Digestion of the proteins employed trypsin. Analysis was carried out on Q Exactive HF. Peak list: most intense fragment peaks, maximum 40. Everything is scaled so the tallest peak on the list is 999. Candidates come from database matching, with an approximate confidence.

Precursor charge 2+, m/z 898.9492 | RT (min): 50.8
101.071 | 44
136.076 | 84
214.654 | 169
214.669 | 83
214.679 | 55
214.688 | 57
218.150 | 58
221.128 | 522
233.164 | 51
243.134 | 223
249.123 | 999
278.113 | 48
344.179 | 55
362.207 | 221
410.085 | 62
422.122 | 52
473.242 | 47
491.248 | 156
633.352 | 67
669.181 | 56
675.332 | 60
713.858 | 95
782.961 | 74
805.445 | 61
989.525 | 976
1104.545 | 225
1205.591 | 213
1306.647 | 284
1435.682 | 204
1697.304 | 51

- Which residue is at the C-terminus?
  That is lysine (K).

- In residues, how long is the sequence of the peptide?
  17 amino acid residues.

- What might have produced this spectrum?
    TFIETTDPSTASSLQAK [99%]

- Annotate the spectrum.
  immonium Q 101.071
y(2) 218.150
a(2) 221.128
internal-IE 243.134
b(2) 249.123
internal-IET 344.179
b(3) 362.207
b(4)-H2O 473.242
b(4) 491.248
y(6) 633.352
b(6)-H2O 675.332
y(8) 805.445
y(10) 989.525
y(11) 1104.545
y(12) 1205.591
y(13) 1306.647
y(14) 1435.682